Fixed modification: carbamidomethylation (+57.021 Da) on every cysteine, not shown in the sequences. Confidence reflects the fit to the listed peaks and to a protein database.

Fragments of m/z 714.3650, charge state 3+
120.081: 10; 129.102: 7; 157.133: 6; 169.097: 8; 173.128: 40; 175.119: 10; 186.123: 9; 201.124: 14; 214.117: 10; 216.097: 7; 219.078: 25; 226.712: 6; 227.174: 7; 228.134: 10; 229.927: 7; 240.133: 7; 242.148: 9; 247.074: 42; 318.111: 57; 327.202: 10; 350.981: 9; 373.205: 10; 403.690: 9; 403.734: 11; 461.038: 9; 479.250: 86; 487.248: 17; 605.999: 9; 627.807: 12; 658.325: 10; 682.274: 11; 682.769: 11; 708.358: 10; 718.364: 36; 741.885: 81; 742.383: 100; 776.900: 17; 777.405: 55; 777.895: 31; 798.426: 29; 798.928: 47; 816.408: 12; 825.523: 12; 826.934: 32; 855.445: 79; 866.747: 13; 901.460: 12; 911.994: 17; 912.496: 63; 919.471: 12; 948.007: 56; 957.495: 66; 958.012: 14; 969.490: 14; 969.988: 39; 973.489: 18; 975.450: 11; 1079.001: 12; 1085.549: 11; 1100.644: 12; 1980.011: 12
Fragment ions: [(175.119, "y1"), (219.078, "a2"), (247.074, "b2"), (318.111, "b3"), (658.325, "b6"), (708.358, "parent-NH3^3+"), (741.885, "y13^2+"), (742.383, "y13^2+ 13C"), (798.426, "y14^2+"), (798.928, "y14^2+ 13C"), (855.445, "y15^2+"), (911.994, "y16^2+"), (912.496, "y16^2+ 13C")]
First choice: DMALNIGNEIDAQNPQIKR selected as M+1 - very likely
Bond coverage: 6 of 18
From protein: Synaptosomal-associated protein 23 (SNAP23, O00161)
Location: 168-186
Residues the ladder does not order: D1-M2, G7-K18

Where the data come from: The specimen is from Homo sapiens. Protein cleavage by trypsin. The spectra were recorded with HCD fragmentation.